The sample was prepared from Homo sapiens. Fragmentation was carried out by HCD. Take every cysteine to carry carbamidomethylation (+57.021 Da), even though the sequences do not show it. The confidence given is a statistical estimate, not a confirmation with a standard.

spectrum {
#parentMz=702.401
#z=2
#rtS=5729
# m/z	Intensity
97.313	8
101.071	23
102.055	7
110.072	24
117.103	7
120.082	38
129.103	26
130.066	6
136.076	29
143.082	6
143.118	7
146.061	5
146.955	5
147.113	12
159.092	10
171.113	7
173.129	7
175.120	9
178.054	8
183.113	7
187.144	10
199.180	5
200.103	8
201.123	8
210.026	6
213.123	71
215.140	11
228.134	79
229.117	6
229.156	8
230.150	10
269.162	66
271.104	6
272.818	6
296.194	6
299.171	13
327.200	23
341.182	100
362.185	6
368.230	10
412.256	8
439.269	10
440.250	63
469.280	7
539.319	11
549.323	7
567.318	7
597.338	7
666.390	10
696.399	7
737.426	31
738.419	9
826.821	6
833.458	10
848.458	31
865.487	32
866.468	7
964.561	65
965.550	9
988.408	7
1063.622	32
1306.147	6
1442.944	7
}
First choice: (+42.01)-AVQVVQAVQAVHL (prob. 99%)
Modified residues: acetylation on the N-terminus; Formula: C63H106N18O18; Calculated mass: 1402.7932 Da; Protein match: Lys-63-specific deubiquitinase BRCC36 (BRCC3, P46736); Taxon: Homo sapiens
Marked peaks:
imm. Q 101.071
imm. H 110.072
int(AV-CO) 143.118
int(AV) 171.113
int(QA) 200.103
b2 213.123
int(VQ) 228.134
y2 269.162
int(VQA) 299.171
int(VQV) 327.200
b3 341.182
y3 368.230
a4 412.256
y4 439.269
b4 440.250
b5 539.319
y5 567.318
y6 666.390
y7 737.426
b7 738.419
y8-NH3 848.458
y8 865.487
y9 964.561
b9 965.550
y10 1063.622